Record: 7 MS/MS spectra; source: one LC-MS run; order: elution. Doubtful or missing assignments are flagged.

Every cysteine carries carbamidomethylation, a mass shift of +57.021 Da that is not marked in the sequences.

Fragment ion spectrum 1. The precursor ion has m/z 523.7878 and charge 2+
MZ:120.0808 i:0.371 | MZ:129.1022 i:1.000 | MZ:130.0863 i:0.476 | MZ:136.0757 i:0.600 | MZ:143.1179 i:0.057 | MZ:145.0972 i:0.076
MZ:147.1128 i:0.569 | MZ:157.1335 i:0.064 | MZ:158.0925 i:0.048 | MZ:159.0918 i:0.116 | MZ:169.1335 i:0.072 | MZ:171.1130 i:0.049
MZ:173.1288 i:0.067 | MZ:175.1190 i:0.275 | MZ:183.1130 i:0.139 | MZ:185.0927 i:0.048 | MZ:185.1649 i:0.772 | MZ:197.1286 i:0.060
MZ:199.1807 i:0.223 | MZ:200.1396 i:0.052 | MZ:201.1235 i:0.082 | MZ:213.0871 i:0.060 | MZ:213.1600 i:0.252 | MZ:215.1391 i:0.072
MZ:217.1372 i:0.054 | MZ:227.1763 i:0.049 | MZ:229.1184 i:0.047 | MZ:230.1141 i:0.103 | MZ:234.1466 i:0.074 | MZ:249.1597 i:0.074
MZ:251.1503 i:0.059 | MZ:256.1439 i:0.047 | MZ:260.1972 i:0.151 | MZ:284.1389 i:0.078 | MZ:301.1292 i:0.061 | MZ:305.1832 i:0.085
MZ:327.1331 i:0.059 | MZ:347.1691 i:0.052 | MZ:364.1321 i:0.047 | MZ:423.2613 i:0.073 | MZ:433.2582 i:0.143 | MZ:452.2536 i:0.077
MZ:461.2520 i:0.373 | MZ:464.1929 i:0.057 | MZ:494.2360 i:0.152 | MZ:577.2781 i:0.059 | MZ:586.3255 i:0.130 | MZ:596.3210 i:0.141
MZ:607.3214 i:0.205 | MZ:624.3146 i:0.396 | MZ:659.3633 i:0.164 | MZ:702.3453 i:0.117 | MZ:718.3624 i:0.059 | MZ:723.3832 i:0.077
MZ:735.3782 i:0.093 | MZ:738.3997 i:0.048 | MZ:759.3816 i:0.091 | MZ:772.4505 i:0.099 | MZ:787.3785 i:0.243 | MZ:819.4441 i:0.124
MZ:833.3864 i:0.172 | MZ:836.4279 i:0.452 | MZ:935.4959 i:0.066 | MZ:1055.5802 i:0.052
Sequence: (-17.03)-QVLHYYIK - 99%
Chemical formula: C52H75N11O12; Explained intensity: 47%
Assignments: y1-H2O+ 129.1022; y1-NH3+ 130.0863; imm(Y) 136.0757; y1+ 147.1128; a2+ 183.1130; y2+ 260.1972; y3+ 423.2613; a4+ 433.2582; b4+ 461.2520; internal HYY 464.1929; internal LHYY 577.2781; y4+ 586.3255; a5+ 596.3210; b5+ 624.3146; y5+ 723.3832; a6+ 759.3816; b6+ 787.3785; y6-NH3+ 819.4441

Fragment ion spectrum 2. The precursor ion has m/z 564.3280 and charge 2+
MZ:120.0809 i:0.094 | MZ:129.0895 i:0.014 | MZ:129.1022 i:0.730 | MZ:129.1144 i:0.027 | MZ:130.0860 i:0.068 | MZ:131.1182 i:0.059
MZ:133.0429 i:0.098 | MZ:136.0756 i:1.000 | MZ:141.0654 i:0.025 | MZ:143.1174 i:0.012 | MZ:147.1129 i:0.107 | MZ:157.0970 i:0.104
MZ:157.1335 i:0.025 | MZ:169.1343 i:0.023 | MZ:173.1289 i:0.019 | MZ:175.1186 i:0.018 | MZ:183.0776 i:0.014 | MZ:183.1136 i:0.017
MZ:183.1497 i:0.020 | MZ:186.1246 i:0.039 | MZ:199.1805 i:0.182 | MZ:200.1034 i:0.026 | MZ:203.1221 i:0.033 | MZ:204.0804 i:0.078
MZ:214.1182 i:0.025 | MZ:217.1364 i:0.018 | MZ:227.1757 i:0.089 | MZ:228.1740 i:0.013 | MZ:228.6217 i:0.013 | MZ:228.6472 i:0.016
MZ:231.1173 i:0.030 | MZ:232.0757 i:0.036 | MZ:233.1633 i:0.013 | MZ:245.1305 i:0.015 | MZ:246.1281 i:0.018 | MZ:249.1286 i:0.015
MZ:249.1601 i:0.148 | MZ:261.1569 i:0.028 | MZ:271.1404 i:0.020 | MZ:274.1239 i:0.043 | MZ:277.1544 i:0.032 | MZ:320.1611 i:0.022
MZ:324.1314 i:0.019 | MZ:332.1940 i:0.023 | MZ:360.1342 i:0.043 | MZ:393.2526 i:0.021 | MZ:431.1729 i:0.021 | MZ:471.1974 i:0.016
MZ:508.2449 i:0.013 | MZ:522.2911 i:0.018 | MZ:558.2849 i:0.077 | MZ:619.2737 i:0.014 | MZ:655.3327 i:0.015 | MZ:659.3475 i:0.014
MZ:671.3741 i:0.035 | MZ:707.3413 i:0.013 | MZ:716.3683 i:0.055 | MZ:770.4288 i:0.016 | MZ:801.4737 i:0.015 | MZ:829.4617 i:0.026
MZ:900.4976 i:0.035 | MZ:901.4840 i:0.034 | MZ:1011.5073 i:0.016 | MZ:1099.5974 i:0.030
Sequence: LLMVLPEANK - 99%
Chemical formula: C51H90N12O14S; Explained intensity: 34%
Assignments: y1-H2O+ 129.1022; y1-NH3+ 130.0860; y1+ 147.1129; a2+ 199.1805; b2+ 227.1757; y2+ 261.1569; y3+ 332.1940; y5+ 558.2849; y6+ 671.3741; y8+ 901.4840

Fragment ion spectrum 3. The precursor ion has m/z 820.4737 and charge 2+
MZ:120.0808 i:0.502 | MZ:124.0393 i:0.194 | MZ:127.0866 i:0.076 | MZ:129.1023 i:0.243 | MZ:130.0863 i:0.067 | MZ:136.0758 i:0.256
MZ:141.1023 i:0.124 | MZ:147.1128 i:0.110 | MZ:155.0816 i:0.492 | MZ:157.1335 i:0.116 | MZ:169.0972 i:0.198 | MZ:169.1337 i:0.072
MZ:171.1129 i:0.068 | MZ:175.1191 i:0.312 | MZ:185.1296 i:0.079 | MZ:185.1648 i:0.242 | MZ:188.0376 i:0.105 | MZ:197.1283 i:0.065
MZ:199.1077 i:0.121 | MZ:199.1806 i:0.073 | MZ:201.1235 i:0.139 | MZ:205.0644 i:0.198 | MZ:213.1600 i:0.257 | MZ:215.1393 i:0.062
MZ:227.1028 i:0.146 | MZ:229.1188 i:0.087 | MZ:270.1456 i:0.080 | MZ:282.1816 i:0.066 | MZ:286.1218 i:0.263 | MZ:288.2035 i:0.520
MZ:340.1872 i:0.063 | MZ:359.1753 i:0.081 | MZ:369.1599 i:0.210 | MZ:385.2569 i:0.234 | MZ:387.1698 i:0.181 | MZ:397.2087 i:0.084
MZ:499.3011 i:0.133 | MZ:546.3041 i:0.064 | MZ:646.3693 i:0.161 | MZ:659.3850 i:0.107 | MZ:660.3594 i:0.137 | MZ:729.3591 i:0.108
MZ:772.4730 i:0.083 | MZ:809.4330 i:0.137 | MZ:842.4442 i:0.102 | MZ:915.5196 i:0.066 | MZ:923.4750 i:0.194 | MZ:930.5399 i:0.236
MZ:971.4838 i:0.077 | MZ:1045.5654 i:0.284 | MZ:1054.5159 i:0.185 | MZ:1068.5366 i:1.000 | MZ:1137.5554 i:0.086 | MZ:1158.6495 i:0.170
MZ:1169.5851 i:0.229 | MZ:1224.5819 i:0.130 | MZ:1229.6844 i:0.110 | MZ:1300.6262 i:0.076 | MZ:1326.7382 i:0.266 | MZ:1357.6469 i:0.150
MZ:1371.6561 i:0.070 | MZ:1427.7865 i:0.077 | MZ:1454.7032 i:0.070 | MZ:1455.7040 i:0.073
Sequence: IVTPALDGTILNGVTR - 99%
Chemical formula: C72H126N20O23; Explained intensity: 23%
Assignments: y1+ 175.1191; a2+ 185.1648; b2+ 213.1600; internal TPA 270.1456; internal PAL 282.1816; internal PALD 397.2087; y5+ 546.3041; y6+ 659.3850; y7+ 772.4730; y9+ 930.5399; y10+ 1045.5654; y11+ 1158.6495; y12+ 1229.6844; y13+ 1326.7382; y14+ 1427.7865
Probable second peptide in the scan: GMFSM(+15.99)M(+15.99)NYFNPLR, charge 2, m/z 820.36; its peaks: y2+ 288.2035; y3+ 385.2569; y4+ 499.3011; y5+ 646.3693; y6+ 809.4330; y7+ 923.4750

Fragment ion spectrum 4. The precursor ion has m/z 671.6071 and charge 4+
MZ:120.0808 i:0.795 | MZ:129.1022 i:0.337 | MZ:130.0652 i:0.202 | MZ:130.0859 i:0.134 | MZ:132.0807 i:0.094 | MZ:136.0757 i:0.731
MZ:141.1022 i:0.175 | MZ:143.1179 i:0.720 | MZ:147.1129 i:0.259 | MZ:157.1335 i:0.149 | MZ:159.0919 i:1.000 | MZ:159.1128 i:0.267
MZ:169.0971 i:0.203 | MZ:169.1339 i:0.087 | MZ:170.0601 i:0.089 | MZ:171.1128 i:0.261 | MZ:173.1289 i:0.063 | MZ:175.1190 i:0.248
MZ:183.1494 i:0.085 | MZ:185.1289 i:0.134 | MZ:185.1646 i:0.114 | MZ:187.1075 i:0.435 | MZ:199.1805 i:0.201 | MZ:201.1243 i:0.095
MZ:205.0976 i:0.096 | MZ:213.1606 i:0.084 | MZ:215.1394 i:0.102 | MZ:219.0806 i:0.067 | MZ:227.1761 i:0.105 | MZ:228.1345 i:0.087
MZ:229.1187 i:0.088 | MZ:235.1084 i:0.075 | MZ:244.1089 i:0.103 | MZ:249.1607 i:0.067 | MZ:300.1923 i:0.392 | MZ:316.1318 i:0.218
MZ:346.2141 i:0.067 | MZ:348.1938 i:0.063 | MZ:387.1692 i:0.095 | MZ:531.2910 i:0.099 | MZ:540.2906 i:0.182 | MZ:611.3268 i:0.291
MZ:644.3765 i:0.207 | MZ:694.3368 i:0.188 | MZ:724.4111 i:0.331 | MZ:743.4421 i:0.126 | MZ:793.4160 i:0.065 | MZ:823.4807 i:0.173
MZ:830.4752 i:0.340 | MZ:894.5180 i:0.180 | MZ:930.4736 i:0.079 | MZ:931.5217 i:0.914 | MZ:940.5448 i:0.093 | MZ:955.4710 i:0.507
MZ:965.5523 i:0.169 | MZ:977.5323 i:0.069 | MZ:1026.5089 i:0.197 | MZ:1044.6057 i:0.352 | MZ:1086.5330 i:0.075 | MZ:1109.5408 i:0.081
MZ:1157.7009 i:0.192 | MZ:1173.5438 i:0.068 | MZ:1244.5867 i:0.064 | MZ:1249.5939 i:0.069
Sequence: AVWGFNGTERPGAVYLAAVLAGHAQK - 90%
Chemical formula: C123H187N35O33; Explained intensity: 42%
Assignments: imm(F) 120.0808; y1-H2O+ 129.1022; y1-NH3+ 130.0859; imm(Y) 136.0757; a2+ 143.1179; y1+ 147.1129; imm(W) 159.0919; b2+ 171.1128; internal GAV 228.1345; internal YLA 348.1938; y5+ 540.2906; y6+ 611.3268; y7+ 724.4111; y8+ 823.4807; y9+ 894.5180; y10+ 965.5523
Probable second peptide in the scan: SVLITSVLNLER, charge 2, m/z 672.40; its peaks: y1+ 175.1190; b2+ 187.1075; b3+ 300.1923; y4+ 531.2910; y5+ 644.3765; y6+ 743.4421; y7+ 830.4752; y8+ 931.5217; y9+ 1044.6057

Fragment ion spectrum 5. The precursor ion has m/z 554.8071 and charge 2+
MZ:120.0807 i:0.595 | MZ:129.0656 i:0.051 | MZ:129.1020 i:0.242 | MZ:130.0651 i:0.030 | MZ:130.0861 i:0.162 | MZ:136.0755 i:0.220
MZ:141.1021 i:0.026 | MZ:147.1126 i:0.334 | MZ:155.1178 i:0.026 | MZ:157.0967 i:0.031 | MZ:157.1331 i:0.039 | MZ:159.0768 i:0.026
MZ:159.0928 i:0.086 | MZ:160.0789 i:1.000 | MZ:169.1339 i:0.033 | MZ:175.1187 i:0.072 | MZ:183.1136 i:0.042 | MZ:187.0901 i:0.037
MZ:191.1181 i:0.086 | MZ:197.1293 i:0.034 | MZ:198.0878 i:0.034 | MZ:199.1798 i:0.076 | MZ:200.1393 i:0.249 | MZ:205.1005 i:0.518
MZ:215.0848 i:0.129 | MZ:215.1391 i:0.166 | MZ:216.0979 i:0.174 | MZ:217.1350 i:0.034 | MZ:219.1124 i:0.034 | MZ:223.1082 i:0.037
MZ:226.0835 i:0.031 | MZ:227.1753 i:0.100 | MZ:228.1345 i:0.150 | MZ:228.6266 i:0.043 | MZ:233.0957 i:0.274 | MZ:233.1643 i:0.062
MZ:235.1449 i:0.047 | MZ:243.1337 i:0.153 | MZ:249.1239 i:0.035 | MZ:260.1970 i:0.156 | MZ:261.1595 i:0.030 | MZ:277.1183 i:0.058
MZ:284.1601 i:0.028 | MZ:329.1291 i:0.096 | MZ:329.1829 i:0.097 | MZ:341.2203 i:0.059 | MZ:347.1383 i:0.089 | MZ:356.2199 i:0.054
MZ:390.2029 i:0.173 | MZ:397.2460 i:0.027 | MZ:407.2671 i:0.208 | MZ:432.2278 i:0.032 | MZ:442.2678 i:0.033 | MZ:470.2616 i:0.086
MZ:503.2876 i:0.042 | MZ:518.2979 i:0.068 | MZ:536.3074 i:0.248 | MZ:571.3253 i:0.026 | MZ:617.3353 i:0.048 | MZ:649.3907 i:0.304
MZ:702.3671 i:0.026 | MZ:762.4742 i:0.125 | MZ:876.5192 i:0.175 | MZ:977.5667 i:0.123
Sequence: MTNIIEFLK - 99%
Chemical formula: C51H85N11O14S; Explained intensity: 72%
Assignments: imm(F) 120.0807; y1-H2O+ 129.1020; y1-NH3+ 130.0861; y1+ 147.1126; internal TN-H2O 198.0878; internal II-CO 199.1798; internal NI-CO 200.1393; a2+ 205.1005; b2-H2O+ 215.0848; internal IE-CO 215.1391; internal TN 216.0979; internal II 227.1753; internal NI 228.1345; b2+ 233.0957; internal FL-CO 233.1643; internal IE 243.1337; internal EF-CO 249.1239; y2+ 260.1970; internal FL 261.1595; internal EF 277.1183; b3-H2O+ 329.1291; internal TNI 329.1829; internal NII 341.2203; b3+ 347.1383; internal IIE 356.2199; internal IEF 390.2029; y3+ 407.2671; internal TNII 442.2678; internal NIIE 470.2616; internal IIEF 503.2876; y4-H2O+ 518.2979; y4+ 536.3074; y5+ 649.3907; y6+ 762.4742; y7+ 876.5192; y8+ 977.5667

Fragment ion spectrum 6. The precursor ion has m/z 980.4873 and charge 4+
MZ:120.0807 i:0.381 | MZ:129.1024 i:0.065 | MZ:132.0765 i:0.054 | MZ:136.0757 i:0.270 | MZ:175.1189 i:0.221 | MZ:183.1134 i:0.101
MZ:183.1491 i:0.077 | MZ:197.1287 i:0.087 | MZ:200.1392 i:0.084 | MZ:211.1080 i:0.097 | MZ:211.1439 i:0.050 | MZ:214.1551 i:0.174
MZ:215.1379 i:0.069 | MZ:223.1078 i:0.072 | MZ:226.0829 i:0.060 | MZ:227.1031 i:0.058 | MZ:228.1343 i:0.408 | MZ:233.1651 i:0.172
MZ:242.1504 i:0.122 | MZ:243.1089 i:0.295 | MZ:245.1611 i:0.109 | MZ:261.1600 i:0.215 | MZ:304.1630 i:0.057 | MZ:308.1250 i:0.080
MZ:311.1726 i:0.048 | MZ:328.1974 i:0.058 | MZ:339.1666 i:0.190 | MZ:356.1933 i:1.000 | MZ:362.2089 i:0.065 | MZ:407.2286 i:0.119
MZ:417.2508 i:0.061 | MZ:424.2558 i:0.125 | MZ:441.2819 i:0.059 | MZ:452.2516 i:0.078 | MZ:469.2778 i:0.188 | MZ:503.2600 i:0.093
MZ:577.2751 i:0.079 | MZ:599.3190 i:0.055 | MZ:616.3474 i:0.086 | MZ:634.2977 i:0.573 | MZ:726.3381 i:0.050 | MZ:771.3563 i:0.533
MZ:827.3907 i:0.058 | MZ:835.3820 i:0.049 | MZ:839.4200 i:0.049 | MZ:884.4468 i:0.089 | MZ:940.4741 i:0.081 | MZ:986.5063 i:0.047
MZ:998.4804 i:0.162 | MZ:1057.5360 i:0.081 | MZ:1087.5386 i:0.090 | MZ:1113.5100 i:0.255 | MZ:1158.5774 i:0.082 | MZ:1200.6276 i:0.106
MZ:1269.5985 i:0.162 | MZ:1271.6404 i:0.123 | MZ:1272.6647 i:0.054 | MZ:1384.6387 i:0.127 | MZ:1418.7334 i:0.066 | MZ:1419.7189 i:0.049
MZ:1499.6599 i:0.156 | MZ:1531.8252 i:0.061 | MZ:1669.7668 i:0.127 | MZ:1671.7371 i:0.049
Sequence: LNQIFITPIDREDIFALSYGLDDGVDNIHGCLER - 99%
Chemical formula: C173H268N46O56S; Explained intensity: 80%
Assignments: imm(F) 120.0807; imm(Y) 136.0757; y1+ 175.1189; internal PI-CO 183.1491; internal IT-H2O 197.1287; a2+ 200.1392; b2-NH3+ 211.1080; internal PI 211.1439; internal QI-CO 214.1551; internal IT 215.1379; b2+ 228.1343; internal IF-CO 233.1651; internal QI 242.1504; internal NQ 243.1089; internal IF 261.1600; y2+ 304.1630; internal SYG 308.1250; a3+ 328.1974; b3-NH3+ 339.1666; b3+ 356.1933; internal FIT 362.2089; y3+ 417.2508; a4+ 441.2819; b4-NH3+ 452.2516; b4+ 469.2778; internal NQIF 503.2600; y4+ 577.2751; b5-NH3+ 599.3190; b5+ 616.3474; y5+ 634.2977; internal PIDRED 726.3381; y6+ 771.3563; y15++ 835.3820; y7+ 884.4468; y8+ 998.4804; y9+ 1113.5100; y11+ 1269.5985; y12+ 1384.6387; y13+ 1499.6599; y15+ 1669.7668

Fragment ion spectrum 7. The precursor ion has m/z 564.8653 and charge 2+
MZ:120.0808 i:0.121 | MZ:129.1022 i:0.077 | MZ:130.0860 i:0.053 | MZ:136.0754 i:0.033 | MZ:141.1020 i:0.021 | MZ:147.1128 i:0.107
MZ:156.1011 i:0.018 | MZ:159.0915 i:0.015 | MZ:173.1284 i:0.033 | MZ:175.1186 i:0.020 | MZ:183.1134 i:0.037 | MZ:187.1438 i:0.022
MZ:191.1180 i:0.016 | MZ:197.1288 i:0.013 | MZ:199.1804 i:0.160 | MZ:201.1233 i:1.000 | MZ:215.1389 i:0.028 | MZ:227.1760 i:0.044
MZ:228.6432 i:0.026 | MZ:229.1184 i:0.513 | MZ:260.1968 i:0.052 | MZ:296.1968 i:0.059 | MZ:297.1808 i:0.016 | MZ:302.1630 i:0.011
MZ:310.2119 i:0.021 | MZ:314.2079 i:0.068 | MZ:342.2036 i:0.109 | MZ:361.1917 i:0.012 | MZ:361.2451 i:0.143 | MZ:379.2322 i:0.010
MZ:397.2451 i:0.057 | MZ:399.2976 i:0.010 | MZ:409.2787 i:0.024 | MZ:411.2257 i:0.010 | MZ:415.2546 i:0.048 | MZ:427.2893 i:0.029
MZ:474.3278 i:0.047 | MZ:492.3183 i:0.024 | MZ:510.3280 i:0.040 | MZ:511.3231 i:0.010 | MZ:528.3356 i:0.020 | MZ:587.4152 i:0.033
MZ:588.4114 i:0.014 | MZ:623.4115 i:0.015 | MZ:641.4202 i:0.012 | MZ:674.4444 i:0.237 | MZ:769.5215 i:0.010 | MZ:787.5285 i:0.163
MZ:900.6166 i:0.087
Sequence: DLLISLITLK - 50% or DLIISLITLK - 50%
Leucine and isoleucine cannot be told apart here.
Assignments, taking the likeliest candidate: y1-H2O+ 129.1022; y1-NH3+ 130.0860; y1+ 147.1128; internal IT-CO 187.1438; internal IT-H2O 197.1288; internal LL-CO 199.1804; a2+ 201.1233; internal IT 215.1389; internal LL 227.1760; b2+ 229.1184; y2+ 260.1968; a3+ 314.2079; b3+ 342.2036; y3+ 361.2451; internal SLIT 415.2546; internal LLIS 427.2893; y4+ 474.3278; y5+ 587.4152; y6+ 674.4444; y7-H2O+ 769.5215; y7+ 787.5285; y8+ 900.6166

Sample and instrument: The protease here was trypsin. For these measurements the instrument was Q Exactive HF and fragmentation was done by HCD.